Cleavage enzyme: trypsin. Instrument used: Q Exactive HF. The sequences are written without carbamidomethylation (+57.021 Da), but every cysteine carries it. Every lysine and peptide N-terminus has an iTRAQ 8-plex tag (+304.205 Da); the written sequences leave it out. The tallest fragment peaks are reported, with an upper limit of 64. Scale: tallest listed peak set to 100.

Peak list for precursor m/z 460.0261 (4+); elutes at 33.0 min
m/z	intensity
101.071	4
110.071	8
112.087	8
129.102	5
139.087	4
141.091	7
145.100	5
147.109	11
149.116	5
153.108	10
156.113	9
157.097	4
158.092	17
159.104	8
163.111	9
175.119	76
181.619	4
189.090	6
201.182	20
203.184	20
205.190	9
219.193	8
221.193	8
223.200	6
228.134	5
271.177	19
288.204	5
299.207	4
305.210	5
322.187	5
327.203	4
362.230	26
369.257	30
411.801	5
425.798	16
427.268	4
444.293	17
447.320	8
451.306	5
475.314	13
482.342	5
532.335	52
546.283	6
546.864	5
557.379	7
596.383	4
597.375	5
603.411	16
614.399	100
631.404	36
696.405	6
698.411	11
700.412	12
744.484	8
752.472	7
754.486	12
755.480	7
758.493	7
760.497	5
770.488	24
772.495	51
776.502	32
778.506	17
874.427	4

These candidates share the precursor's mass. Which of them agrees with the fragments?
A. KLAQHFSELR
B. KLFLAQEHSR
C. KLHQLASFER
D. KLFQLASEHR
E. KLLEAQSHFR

E fits best.

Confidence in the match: firm
Peak assignments: y1 (175.119) | b1(2+) (369.257) | y1-NH3 (158.092) | b2(2+) (425.798) | Imm-H (110.071) | Imm-R-NH3 (112.087) | y4 (546.283) | b3(2+) (482.342) | whole tag (305.210) | b4(2+) (546.864) | y2 (322.187) | y7 (874.427) | Imm-Q (101.071)